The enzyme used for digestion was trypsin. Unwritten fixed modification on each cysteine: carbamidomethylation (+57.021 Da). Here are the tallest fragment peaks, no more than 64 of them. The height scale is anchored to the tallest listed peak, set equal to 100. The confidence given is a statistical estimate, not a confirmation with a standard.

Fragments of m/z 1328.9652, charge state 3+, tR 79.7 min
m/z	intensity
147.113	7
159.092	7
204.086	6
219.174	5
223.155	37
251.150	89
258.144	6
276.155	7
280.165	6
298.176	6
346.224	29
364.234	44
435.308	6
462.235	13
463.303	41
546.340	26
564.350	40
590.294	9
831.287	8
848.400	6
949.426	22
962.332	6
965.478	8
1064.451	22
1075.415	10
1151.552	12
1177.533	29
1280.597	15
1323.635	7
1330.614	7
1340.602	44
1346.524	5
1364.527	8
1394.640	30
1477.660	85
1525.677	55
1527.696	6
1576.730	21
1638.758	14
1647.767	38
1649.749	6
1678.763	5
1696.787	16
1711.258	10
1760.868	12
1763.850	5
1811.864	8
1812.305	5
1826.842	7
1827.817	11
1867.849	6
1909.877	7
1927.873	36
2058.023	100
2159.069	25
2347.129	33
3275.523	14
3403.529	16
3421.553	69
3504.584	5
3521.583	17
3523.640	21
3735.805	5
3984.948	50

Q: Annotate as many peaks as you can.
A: 147.113 -> y1 +K, 276.155 -> y2 +E, 462.235 -> y3 +W, 590.294 -> y4 +Q, 949.426 -> y7 +ETE, 1064.451 -> y8 +D, 1177.533 -> y9 +L, 1340.602 -> y10 +Y, 1477.660 -> y11 +H, 1576.730 -> y12 +V, 1647.767 -> y13 +A, 2058.023 -> y17, 2159.069 -> y18 +T, 2347.129 -> y20 +GM, 3421.553 -> y30, 251.150 -> b2 +HL, 364.234 -> b3 +I, 463.303 -> b4 +V, 564.350 -> b5 +T, 1151.552 -> b11, 1280.597 -> b12 +Q(deam), 1394.640 -> b13 +N, 1525.677 -> b14 +M, 1638.758 -> b15 +I, 848.400 -> b16++ +G, 1927.873 -> b18 +MT, 3523.640 -> b32, 258.144 -> y2-H2O, 3403.529 -> y30-H2O, 3504.584 -> y31-H2O, 346.224 -> b3-H2O, 546.340 -> b5-H2O, 1678.763 -> b16-NH3, 1909.877 -> b18-H2O, 223.155 -> a2, 435.308 -> a4, 280.165 -> VTP-H2O internal, 298.176 -> VTP internal, 159.092 -> Imm-W

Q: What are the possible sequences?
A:
* HLIVTPSGCGEQ(deam)NMIGMTPTVIAVHYLDETEQWEK (0.95)

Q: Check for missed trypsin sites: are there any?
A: Zero.

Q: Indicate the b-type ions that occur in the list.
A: b2, b3, b4, b5, b11, b12, b13, b14, b15, b16, b18 and b32.

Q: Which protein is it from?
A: Complement C3 (C3, P01024), residues 1002 to 1036.

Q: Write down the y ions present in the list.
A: y1, y2, y3, y4, y7, y8, y9, y10, y11, y12, y13, y17, y18, y20 and y30.